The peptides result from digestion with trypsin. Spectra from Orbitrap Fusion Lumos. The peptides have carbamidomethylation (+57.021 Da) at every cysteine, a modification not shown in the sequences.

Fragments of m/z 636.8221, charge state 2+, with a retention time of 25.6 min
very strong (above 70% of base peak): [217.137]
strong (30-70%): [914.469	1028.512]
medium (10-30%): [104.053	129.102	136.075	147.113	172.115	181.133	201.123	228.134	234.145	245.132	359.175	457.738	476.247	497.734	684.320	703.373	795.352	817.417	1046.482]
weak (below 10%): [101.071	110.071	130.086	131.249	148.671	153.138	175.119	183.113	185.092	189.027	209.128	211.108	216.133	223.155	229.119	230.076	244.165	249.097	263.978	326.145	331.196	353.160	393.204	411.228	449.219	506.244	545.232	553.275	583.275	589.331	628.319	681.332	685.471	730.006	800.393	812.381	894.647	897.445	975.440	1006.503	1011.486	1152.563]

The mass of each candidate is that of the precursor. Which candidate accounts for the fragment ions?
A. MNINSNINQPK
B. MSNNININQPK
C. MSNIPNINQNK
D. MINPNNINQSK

Answer: D
Matched b and y ions per candidate: 5 for A, 2 for B, 1 for C and 12 for D.

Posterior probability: 99%
Peak assignments: y1 = 147.113 | y2 = 234.145 | y4 = 476.247 | y5 = 589.331 | y6 = 703.373 | y7 = 817.417 | y8 = 914.469 | y8 2+ = 457.738 | y9 = 1028.512 | b2 = 245.132 | b3 = 359.175 | b6 = 684.320 | y1-H2O = 129.102 | y1-NH3 = 130.086 | y2-H2O = 216.133 | y7-NH3 = 800.393 | y8-NH3 = 897.445 | y9-NH3 = 1011.486 | y9-NH3 2+ = 506.244 | a2 = 217.137 | IN internal = 228.134 | NPN internal = 326.145 | PNNIN internal = 553.275 | PNNINQ internal = 681.332 | immonium Q = 101.071 | immonium M = 104.053
Likely co-fragmented peptide: EVAYQTGDYTK, charge 2, m/z 637.80; its peaks: b2 = 229.119 | y3 = 411.228 | y5 = 583.275 | y7 = 812.381 | y8 = 975.440 | y9 = 1046.482